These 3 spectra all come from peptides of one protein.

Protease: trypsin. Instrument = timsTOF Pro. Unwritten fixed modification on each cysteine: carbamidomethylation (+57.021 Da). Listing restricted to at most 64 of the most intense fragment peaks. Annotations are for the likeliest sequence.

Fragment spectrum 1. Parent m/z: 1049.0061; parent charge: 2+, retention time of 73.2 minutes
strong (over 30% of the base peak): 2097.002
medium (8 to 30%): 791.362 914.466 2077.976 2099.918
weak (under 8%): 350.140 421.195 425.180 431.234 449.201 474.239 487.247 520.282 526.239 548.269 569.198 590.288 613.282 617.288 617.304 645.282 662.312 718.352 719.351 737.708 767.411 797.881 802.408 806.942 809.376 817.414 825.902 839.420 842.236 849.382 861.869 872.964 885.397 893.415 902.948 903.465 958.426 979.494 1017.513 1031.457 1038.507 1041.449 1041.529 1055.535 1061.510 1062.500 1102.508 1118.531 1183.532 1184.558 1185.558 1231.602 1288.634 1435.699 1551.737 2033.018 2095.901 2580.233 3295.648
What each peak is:
y6: 590.288
y8 +NL: 817.414
y9 +P: 914.466
y10 +M[Oxidation]: 1061.510
y11 +G: 1118.531
y12 +L: 1231.602
y13 +G: 1288.634
y14 +F: 1435.699
y14^2: 718.352
y18^2: 902.948
b3 +YEG: 350.140
b4 +V: 449.201
b5 +V: 548.269
b6 +N: 662.312
b7 +F: 809.376
b9 +GL: 979.494
b11 +GM[Oxidation]: 1183.532
b6-17: 645.282
b7-18: 791.362
b8-17: 849.382
precursor: 2097.002
Candidate peptides:
  YEGVVNFGLGM[Oxidation]PNLAESGAR (99%)

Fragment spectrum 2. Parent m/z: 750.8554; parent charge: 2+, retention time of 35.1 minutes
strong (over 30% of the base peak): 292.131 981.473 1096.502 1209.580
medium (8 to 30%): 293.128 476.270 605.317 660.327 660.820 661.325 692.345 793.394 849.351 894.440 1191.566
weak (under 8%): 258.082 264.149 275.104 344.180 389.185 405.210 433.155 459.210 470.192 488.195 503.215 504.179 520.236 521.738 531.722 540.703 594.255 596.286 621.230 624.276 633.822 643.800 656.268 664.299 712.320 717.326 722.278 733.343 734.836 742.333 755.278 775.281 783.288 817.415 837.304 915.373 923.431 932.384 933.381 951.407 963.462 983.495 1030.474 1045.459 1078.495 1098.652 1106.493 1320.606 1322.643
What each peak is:
y4: 476.270
y5 +E: 605.317
y6 +S: 692.345
y7 +T: 793.394
y8 +T: 894.440
y9 +S: 981.473
y10 +D: 1096.502
y11 +I: 1209.580
b2 +YQ: 292.131
b3 +I: 405.210
b4 +D: 520.236
y9-18: 963.462
y10-18: 1078.495
y11-18: 1191.566
y11-18^2: 596.286
y12-17: 1320.606
y12-18^2: 660.327
y12-17^2: 660.820
b2-17: 275.104
b4-17: 503.215
precursor-17^2: 742.333
TSED internal: 433.155
EDTI internal: 459.210
y12-17^2 isotope: 661.325
Candidate peptides:
  YQIDSTTSEDTIK (99%)

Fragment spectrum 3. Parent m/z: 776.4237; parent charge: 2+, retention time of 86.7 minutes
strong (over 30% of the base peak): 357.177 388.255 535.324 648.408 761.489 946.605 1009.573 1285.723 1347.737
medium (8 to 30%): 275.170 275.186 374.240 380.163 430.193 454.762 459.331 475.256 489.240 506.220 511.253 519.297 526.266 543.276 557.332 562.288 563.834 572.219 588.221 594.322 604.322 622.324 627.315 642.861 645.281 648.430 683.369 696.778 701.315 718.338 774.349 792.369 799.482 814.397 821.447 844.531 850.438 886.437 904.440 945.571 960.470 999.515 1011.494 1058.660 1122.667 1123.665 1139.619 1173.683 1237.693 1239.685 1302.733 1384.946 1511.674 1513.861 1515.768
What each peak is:
y2 +QK: 275.170
y3 +L: 388.255
y4 +F: 535.324
y5 +L: 648.408
y6 +I: 761.489
y7^2 +M[Oxidation]: 454.762
y8 +T: 1009.573
y9 +I: 1122.667
y10 +D: 1237.693
y11^2 +Q: 683.369
b4: 430.193
b5 +I: 543.276
b8 +TM[Oxidation]I: 904.440
y7-64: 844.531
y8-64: 945.571
y9-64: 1058.660
y10-64: 1173.683
y11-18: 1347.737
b8-18: 886.437
b9-18: 999.515
QDI internal: 357.177
ILF internal: 374.240
ITM[Oxidation]I internal: 475.256
Candidate peptides:
  SVQDITM[Oxidation]ILFLQK (99%)

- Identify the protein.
  Vitellogenin 3, phosvitinless (vtg3, A0A8D0AVN1, Sander lucioperca).

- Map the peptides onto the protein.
  YEGVVNFGLGMPNLAESGAR (34-53), YQIDSTTSEDTIK (323-335), SVQDITMILFLQK (532-544).

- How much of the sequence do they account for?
  Residue count: 46 covered of 1308 total (4%).